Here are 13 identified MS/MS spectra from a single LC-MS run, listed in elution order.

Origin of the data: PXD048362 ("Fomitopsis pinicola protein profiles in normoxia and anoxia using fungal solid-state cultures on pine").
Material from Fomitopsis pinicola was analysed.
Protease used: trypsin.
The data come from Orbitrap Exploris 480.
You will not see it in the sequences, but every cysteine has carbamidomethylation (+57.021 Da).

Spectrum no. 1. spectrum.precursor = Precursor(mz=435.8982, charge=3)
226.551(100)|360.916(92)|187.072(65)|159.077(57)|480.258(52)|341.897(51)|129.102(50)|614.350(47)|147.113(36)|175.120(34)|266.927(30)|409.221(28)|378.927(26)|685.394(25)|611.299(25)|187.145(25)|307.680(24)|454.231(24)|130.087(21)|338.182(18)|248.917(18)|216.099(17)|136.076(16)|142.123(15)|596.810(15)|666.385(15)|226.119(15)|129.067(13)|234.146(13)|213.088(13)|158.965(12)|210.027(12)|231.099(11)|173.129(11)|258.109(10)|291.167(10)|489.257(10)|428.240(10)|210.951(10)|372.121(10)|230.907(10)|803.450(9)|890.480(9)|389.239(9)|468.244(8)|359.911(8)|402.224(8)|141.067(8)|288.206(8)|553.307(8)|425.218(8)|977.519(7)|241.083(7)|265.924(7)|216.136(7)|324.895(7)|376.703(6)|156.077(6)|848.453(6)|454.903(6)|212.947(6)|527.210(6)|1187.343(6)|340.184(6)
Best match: ITNSSHLVYGSK
Confidence in the match: 99%
Mods: none
Annotation:
226.551(100) <n/a>|360.916(92) <n/a>|187.072(65) <n/a>|159.077(57) <n/a>|480.258(52) <y9-H2O^2>|341.897(51) <n/a>|129.102(50) <y1-H2O>|614.350(47) <n/a>|147.113(36) <y1>|175.120(34) <n/a>|266.927(30) <n/a>|409.221(28) <n/a>|378.927(26) <n/a>|685.394(25) <n/a>|611.299(25) <n/a>|187.145(25) <a2>|307.680(24) <n/a>|454.231(24) <y4>|130.087(21) <y1-NH3>|338.182(18) <SHL internal>|248.917(18) <n/a>|216.099(17) <n/a>|136.076(16) <immonium Y>|142.123(15) <n/a>|596.810(15) <y11^2>|666.385(15) <y6>|226.119(15) <n/a>|129.067(13) <n/a>|234.146(13) <y2>|213.088(13) <n/a>|158.965(12) <n/a>|210.027(12) <n/a>|231.099(11) <n/a>|173.129(11) <n/a>|258.109(10) <n/a>|291.167(10) <y3>|489.257(10) <y9^2>|428.240(10) <n/a>|210.951(10) <n/a>|372.121(10) <n/a>|230.907(10) <n/a>|803.450(9) <y7>|890.480(9) <y8>|389.239(9) <n/a>|468.244(8) <n/a>|359.911(8) <n/a>|402.224(8) <y7^2>|141.067(8) <n/a>|288.206(8) <n/a>|553.307(8) <y5>|425.218(8) <SSHL internal>|977.519(7) <y9>|241.083(7) <n/a>|265.924(7) <n/a>|216.136(7) <y2-H2O>|324.895(7) <n/a>|376.703(6) <n/a>|156.077(6) <n/a>|848.453(6) <n/a>|454.903(6) <n/a>|212.947(6) <n/a>|527.210(6) <n/a>|1187.343(6) <n/a>|340.184(6) <n/a>

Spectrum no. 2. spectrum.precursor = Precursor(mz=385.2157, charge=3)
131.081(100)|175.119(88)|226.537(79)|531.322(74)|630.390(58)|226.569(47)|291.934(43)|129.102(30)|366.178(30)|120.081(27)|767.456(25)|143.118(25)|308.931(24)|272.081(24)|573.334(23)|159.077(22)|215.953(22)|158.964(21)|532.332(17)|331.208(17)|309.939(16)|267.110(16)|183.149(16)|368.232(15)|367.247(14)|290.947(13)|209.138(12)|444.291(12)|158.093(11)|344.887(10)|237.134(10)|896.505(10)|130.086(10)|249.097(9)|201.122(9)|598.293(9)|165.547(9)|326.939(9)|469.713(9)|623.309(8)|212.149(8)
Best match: SAVEHVSIVGR
Confidence in the match: 99%
Mods: none
Annotation:
131.081(100) <a2>|175.119(88) <y1>|226.537(79) <n/a>|531.322(74) <y5>|630.390(58) <y6>|226.569(47) <n/a>|291.934(43) <n/a>|129.102(30) <n/a>|366.178(30) <VEH internal>|120.081(27) <n/a>|767.456(25) <y7>|143.118(25) <n/a>|308.931(24) <n/a>|272.081(24) <n/a>|573.334(23) <n/a>|159.077(22) <b2>|215.953(22) <n/a>|158.964(21) <n/a>|532.332(17) <n/a>|331.208(17) <y3>|309.939(16) <n/a>|267.110(16) <EH internal>|183.149(16) <n/a>|368.232(15) <n/a>|367.247(14) <n/a>|290.947(13) <n/a>|209.138(12) <HV-CO internal>|444.291(12) <y4>|158.093(11) <y1-NH3>|344.887(10) <n/a>|237.134(10) <HV internal>|896.505(10) <y8>|130.086(10) <n/a>|249.097(9) <EH-H2O internal>|201.122(9) <SI internal>|598.293(9) <n/a>|165.547(9) <n/a>|326.939(9) <n/a>|469.713(9) <n/a>|623.309(8) <b6>|212.149(8) <n/a>

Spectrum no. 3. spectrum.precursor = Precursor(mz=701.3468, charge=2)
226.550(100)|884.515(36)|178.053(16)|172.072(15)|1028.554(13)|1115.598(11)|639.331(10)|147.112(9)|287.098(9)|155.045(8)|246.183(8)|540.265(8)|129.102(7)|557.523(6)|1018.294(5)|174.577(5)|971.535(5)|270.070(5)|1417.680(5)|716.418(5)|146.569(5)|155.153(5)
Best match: GNDSGSPALEEVVK
Confidence in the match: 99%
Mods: none
Annotation:
226.550(100) <n/a>|884.515(36) <y8>|178.053(16) <n/a>|172.072(15) <b2>|1028.554(13) <y10>|1115.598(11) <y11>|639.331(10) <PALEEV internal>|147.112(9) <y1>|287.098(9) <b3>|155.045(8) <b2-NH3>|246.183(8) <y2>|540.265(8) <PALEE internal>|129.102(7) <y1-H2O>|557.523(6) <n/a>|1018.294(5) <n/a>|174.577(5) <n/a>|971.535(5) <y9>|270.070(5) <b3-NH3>|1417.680(5) <n/a>|716.418(5) <y6>|146.569(5) <n/a>|155.153(5) <n/a>

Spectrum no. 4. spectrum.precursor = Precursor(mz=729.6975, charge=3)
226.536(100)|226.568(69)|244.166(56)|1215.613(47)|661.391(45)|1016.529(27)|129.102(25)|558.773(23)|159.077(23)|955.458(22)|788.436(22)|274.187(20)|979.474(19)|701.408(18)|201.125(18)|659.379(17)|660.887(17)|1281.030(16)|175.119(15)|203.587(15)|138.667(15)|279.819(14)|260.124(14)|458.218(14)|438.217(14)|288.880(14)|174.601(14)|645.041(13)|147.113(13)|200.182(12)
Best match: DAEEQKEIEVDLEKQEVR
Confidence in the match: 90%
Mods: none
Annotation:
226.536(100) <n/a>|226.568(69) <n/a>|244.166(56) <n/a>|1215.613(47) <n/a>|661.391(45) <n/a>|1016.529(27) <y8>|129.102(25) <n/a>|558.773(23) <n/a>|159.077(23) <a2>|955.458(22) <n/a>|788.436(22) <y6>|274.187(20) <y2>|979.474(19) <n/a>|701.408(18) <n/a>|201.125(18) <n/a>|659.379(17) <y5>|660.887(17) <n/a>|1281.030(16) <n/a>|175.119(15) <y1>|203.587(15) <n/a>|138.667(15) <n/a>|279.819(14) <n/a>|260.124(14) <n/a>|458.218(14) <n/a>|438.217(14) <n/a>|288.880(14) <n/a>|174.601(14) <n/a>|645.041(13) <n/a>|147.113(13) <n/a>|200.182(12) <n/a>

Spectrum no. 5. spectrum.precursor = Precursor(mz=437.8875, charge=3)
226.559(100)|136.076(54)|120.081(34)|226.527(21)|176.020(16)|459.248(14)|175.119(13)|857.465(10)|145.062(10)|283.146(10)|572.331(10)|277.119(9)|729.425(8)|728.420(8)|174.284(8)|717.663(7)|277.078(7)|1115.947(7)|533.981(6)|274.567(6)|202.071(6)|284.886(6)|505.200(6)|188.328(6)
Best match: SGYFEGVIFHR
Confidence in the match: 99%
Mods: none
Annotation:
226.559(100) <n/a>|136.076(54) <immonium Y>|120.081(34) <immonium F>|226.527(21) <n/a>|176.020(16) <n/a>|459.248(14) <y3>|175.119(13) <y1>|857.465(10) <y7>|145.062(10) <b2>|283.146(10) <n/a>|572.331(10) <y4>|277.119(9) <FE internal>|729.425(8) <n/a>|728.420(8) <y6>|174.284(8) <n/a>|717.663(7) <n/a>|277.078(7) <n/a>|1115.947(7) <n/a>|533.981(6) <n/a>|274.567(6) <n/a>|202.071(6) <n/a>|284.886(6) <n/a>|505.200(6) <n/a>|188.328(6) <n/a>

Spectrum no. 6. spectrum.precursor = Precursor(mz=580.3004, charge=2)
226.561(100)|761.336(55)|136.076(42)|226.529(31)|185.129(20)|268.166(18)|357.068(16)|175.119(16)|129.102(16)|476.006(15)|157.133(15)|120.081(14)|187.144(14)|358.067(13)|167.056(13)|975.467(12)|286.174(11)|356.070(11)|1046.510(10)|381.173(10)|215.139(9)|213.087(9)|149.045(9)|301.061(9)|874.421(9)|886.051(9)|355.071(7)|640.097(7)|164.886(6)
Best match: IATLPGMWDR
Confidence in the match: 99%
Mods: none
Annotation:
226.561(100) <n/a>|761.336(55) <y6>|136.076(42) <n/a>|226.529(31) <n/a>|185.129(20) <b2>|268.166(18) <b3-H2O>|357.068(16) <n/a>|175.119(16) <y1>|129.102(16) <n/a>|476.006(15) <n/a>|157.133(15) <a2>|120.081(14) <n/a>|187.144(14) <n/a>|358.067(13) <n/a>|167.056(13) <n/a>|975.467(12) <y8>|286.174(11) <b3>|356.070(11) <n/a>|1046.510(10) <y9>|381.173(10) <y6^2>|215.139(9) <n/a>|213.087(9) <n/a>|149.045(9) <n/a>|301.061(9) <n/a>|874.421(9) <y7>|886.051(9) <n/a>|355.071(7) <n/a>|640.097(7) <n/a>|164.886(6) <n/a>

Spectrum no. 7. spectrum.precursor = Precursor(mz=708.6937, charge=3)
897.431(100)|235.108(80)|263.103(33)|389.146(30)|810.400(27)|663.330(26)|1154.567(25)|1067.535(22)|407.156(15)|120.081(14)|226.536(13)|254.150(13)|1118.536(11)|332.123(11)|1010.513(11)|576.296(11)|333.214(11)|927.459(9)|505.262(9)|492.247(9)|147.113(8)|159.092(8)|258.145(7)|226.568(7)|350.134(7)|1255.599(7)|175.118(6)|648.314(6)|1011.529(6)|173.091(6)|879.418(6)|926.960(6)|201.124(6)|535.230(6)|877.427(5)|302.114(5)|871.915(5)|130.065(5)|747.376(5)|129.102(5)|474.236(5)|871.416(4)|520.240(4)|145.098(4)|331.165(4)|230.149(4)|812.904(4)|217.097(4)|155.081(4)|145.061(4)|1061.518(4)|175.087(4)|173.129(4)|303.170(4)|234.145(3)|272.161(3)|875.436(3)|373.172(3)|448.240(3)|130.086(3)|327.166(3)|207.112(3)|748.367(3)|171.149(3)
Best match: ATVVELQQHGWQVINMDR
Confidence in the match: 90%
Mods: none
Annotation:
897.431(100) <n/a>|235.108(80) <n/a>|263.103(33) <n/a>|389.146(30) <n/a>|810.400(27) <n/a>|663.330(26) <n/a>|1154.567(25) <n/a>|1067.535(22) <n/a>|407.156(15) <n/a>|120.081(14) <n/a>|226.536(13) <n/a>|254.150(13) <b3-H2O>|1118.536(11) <y9>|332.123(11) <n/a>|1010.513(11) <n/a>|576.296(11) <n/a>|333.214(11) <n/a>|927.459(9) <y15^2 isotope>|505.262(9) <n/a>|492.247(9) <n/a>|147.113(8) <n/a>|159.092(8) <immonium W>|258.145(7) <n/a>|226.568(7) <n/a>|350.134(7) <n/a>|1255.599(7) <y10>|175.118(6) <y1>|648.314(6) <y5>|1011.529(6) <n/a>|173.091(6) <b2>|879.418(6) <n/a>|926.960(6) <y15^2>|201.124(6) <n/a>|535.230(6) <y4>|877.427(5) <y14^2>|302.114(5) <n/a>|871.915(5) <n/a>|130.065(5) <n/a>|747.376(5) <y6>|129.102(5) <n/a>|474.236(5) <n/a>|871.416(4) <n/a>|520.240(4) <n/a>|145.098(4) <a2>|331.165(4) <n/a>|230.149(4) <n/a>|812.904(4) <y13^2>|217.097(4) <n/a>|155.081(4) <b2-H2O>|145.061(4) <n/a>|1061.518(4) <y8>|175.087(4) <n/a>|173.129(4) <n/a>|303.170(4) <n/a>|234.145(3) <n/a>|272.161(3) <b3>|875.436(3) <y7>|373.172(3) <n/a>|448.240(3) <n/a>|130.086(3) <n/a>|327.166(3) <n/a>|207.112(3) <n/a>|748.367(3) <n/a>|171.149(3) <n/a>

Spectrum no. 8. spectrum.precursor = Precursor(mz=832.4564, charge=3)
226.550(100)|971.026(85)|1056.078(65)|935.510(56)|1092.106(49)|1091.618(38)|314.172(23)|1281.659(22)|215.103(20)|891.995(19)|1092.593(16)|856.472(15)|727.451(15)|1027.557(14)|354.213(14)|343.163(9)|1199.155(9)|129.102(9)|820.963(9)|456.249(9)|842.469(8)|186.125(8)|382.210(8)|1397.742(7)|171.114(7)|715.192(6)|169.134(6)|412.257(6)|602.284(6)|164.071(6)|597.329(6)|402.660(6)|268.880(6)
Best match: VDVAGLASAASRPTTEIEPQLTLR
Confidence in the match: 90%
Mods: none
Annotation:
226.550(100) <n/a>|971.026(85) <y18^2>|1056.078(65) <y20^2>|935.510(56) <y17^2>|1092.106(49) <n/a>|1091.618(38) <n/a>|314.172(23) <b3>|1281.659(22) <n/a>|215.103(20) <b2>|891.995(19) <y16^2>|1092.593(16) <n/a>|856.472(15) <n/a>|727.451(15) <y6>|1027.557(14) <y19^2>|354.213(14) <n/a>|343.163(9) <DVAG internal>|1199.155(9) <n/a>|129.102(9) <n/a>|820.963(9) <y14^2>|456.249(9) <n/a>|842.469(8) <n/a>|186.125(8) <y3-H2O^2>|382.210(8) <n/a>|1397.742(7) <b15>|171.114(7) <VA internal>|715.192(6) <n/a>|169.134(6) <n/a>|412.257(6) <n/a>|602.284(6) <n/a>|164.071(6) <n/a>|597.329(6) <n/a>|402.660(6) <n/a>|268.880(6) <n/a>

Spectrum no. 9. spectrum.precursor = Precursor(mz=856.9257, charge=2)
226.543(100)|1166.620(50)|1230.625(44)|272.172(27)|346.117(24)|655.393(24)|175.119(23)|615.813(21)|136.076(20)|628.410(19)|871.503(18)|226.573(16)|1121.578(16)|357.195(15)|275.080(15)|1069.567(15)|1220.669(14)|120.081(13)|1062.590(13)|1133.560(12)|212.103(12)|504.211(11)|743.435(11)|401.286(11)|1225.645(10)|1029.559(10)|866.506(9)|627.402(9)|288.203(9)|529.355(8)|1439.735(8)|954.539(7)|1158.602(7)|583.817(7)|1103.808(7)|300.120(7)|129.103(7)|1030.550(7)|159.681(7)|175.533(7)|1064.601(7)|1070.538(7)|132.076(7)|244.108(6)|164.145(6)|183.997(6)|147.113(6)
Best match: NCAFVNFTNISNAIK
Confidence in the match: 90%
Mods: only the fixed ones
Annotation:
226.543(100) <n/a>|1166.620(50) <n/a>|1230.625(44) <n/a>|272.172(27) <n/a>|346.117(24) <b3>|655.393(24) <n/a>|175.119(23) <n/a>|615.813(21) <n/a>|136.076(20) <n/a>|628.410(19) <n/a>|871.503(18) <n/a>|226.573(16) <n/a>|1121.578(16) <y10>|357.195(15) <n/a>|275.080(15) <b2>|1069.567(15) <n/a>|1220.669(14) <y11>|120.081(13) <immonium F>|1062.590(13) <n/a>|1133.560(12) <n/a>|212.103(12) <n/a>|504.211(11) <n/a>|743.435(11) <n/a>|401.286(11) <n/a>|1225.645(10) <n/a>|1029.559(10) <n/a>|866.506(9) <n/a>|627.402(9) <n/a>|288.203(9) <n/a>|529.355(8) <n/a>|1439.735(8) <n/a>|954.539(7) <n/a>|1158.602(7) <n/a>|583.817(7) <n/a>|1103.808(7) <n/a>|300.120(7) <n/a>|129.103(7) <y1-H2O>|1030.550(7) <n/a>|159.681(7) <n/a>|175.533(7) <n/a>|1064.601(7) <n/a>|1070.538(7) <n/a>|132.076(7) <n/a>|244.108(6) <n/a>|164.145(6) <n/a>|183.997(6) <n/a>|147.113(6) <y1>

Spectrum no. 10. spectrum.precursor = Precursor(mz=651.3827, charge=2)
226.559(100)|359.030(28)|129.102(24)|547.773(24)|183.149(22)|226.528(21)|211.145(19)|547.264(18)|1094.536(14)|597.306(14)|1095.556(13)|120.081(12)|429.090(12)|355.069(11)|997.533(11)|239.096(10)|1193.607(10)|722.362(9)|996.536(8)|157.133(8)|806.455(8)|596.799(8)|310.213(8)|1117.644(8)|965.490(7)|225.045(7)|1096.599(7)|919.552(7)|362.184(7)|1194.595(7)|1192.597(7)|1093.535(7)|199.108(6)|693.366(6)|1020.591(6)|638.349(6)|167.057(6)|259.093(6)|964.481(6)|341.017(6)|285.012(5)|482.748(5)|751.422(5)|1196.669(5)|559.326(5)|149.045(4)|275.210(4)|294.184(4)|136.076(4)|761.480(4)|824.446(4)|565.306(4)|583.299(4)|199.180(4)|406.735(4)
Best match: ALPTLLQYINR
Confidence in the match: 90%
Mods: none
Annotation:
226.559(100) <n/a>|359.030(28) <n/a>|129.102(24) <n/a>|547.773(24) <n/a>|183.149(22) <n/a>|226.528(21) <n/a>|211.145(19) <n/a>|547.264(18) <n/a>|1094.536(14) <n/a>|597.306(14) <n/a>|1095.556(13) <n/a>|120.081(12) <n/a>|429.090(12) <n/a>|355.069(11) <n/a>|997.533(11) <n/a>|239.096(10) <n/a>|1193.607(10) <n/a>|722.362(9) <n/a>|996.536(8) <n/a>|157.133(8) <a2>|806.455(8) <y6>|596.799(8) <n/a>|310.213(8) <n/a>|1117.644(8) <y9>|965.490(7) <n/a>|225.045(7) <n/a>|1096.599(7) <n/a>|919.552(7) <y7>|362.184(7) <n/a>|1194.595(7) <n/a>|1192.597(7) <n/a>|1093.535(7) <n/a>|199.108(6) <n/a>|693.366(6) <y5>|1020.591(6) <y8>|638.349(6) <n/a>|167.057(6) <n/a>|259.093(6) <n/a>|964.481(6) <n/a>|341.017(6) <n/a>|285.012(5) <n/a>|482.748(5) <n/a>|751.422(5) <n/a>|1196.669(5) <n/a>|559.326(5) <y9^2>|149.045(4) <n/a>|275.210(4) <n/a>|294.184(4) <n/a>|136.076(4) <immonium Y>|761.480(4) <n/a>|824.446(4) <n/a>|565.306(4) <y4>|583.299(4) <n/a>|199.180(4) <n/a>|406.735(4) <n/a>

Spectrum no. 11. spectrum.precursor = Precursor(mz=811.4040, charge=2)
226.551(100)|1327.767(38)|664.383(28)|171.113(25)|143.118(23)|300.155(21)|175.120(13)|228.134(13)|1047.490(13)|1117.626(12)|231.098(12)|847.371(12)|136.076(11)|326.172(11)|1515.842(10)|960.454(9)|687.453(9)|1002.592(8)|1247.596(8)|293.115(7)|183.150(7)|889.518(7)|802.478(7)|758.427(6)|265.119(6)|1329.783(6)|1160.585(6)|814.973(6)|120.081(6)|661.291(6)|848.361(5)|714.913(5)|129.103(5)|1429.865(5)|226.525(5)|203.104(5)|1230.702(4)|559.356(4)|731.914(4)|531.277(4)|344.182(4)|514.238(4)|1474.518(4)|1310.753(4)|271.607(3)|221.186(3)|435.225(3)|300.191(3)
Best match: LNFSLSLWNEQDR
Confidence in the match: 99%
Mods: none
Annotation:
226.551(100) <n/a>|1327.767(38) <n/a>|664.383(28) <n/a>|171.113(25) <n/a>|143.118(23) <n/a>|300.155(21) <n/a>|175.120(13) <y1>|228.134(13) <b2>|1047.490(13) <y8>|1117.626(12) <n/a>|231.098(12) <n/a>|847.371(12) <y6>|136.076(11) <n/a>|326.172(11) <n/a>|1515.842(10) <n/a>|960.454(9) <y7>|687.453(9) <n/a>|1002.592(8) <n/a>|1247.596(8) <y10>|293.115(7) <n/a>|183.150(7) <n/a>|889.518(7) <n/a>|802.478(7) <n/a>|758.427(6) <n/a>|265.119(6) <n/a>|1329.783(6) <n/a>|1160.585(6) <y9>|814.973(6) <n/a>|120.081(6) <immonium F>|661.291(6) <y5>|848.361(5) <n/a>|714.913(5) <n/a>|129.103(5) <n/a>|1429.865(5) <n/a>|226.525(5) <n/a>|203.104(5) <n/a>|1230.702(4) <n/a>|559.356(4) <n/a>|731.914(4) <n/a>|531.277(4) <n/a>|344.182(4) <n/a>|514.238(4) <n/a>|1474.518(4) <n/a>|1310.753(4) <n/a>|271.607(3) <n/a>|221.186(3) <n/a>|435.225(3) <n/a>|300.191(3) <n/a>
Likely co-fragmented peptide: AVEYLTEISTPIDLSDKSALLR/3 at m/z 812.11, with b2 171.113, b3 300.155, y5 559.356, y6 687.453, y7 802.478, y8 889.518, y9 1002.592, y10 1117.626, y11 1230.702, y12 1327.767, y14 1515.842

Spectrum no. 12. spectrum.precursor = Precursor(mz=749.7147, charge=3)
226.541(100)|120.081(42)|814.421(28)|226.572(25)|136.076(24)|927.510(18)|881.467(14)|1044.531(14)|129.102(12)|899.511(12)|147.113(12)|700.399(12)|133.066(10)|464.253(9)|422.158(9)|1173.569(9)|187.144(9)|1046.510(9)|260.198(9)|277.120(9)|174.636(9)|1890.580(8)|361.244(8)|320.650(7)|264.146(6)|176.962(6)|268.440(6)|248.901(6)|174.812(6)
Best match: LRPEFNGLFEYEEYVTLK
Confidence in the match: 90%
Mods: none
Annotation:
226.541(100) <n/a>|120.081(42) <immonium F>|814.421(28) <b7>|226.572(25) <n/a>|136.076(24) <immonium Y>|927.510(18) <b8>|881.467(14) <y7>|1044.531(14) <y8>|129.102(12) <y1-H2O>|899.511(12) <a8>|147.113(12) <y1>|700.399(12) <n/a>|133.066(10) <n/a>|464.253(9) <b8^2>|422.158(9) <EYE internal>|1173.569(9) <y9>|187.144(9) <n/a>|1046.510(9) <n/a>|260.198(9) <y2>|277.120(9) <EF internal>|174.636(9) <n/a>|1890.580(8) <n/a>|361.244(8) <y3>|320.650(7) <n/a>|264.146(6) <n/a>|176.962(6) <n/a>|268.440(6) <n/a>|248.901(6) <n/a>|174.812(6) <n/a>

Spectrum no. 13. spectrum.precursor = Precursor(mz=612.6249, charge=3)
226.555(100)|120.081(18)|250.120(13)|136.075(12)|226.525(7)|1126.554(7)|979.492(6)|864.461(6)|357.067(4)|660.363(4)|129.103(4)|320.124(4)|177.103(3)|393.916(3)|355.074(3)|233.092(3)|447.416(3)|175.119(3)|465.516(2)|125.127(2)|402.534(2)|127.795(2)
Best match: NYLDGFFDGFDEKLR
Confidence in the match: 90%
Mods: none
Annotation:
226.555(100) <n/a>|120.081(18) <immonium F>|250.120(13) <a2>|136.075(12) <immonium Y>|226.525(7) <n/a>|1126.554(7) <y9>|979.492(6) <y8>|864.461(6) <y7>|357.067(4) <n/a>|660.363(4) <y5>|129.103(4) <n/a>|320.124(4) <DGF internal>|177.103(3) <n/a>|393.916(3) <n/a>|355.074(3) <n/a>|233.092(3) <n/a>|447.416(3) <n/a>|175.119(3) <y1>|465.516(2) <n/a>|125.127(2) <n/a>|402.534(2) <n/a>|127.795(2) <n/a>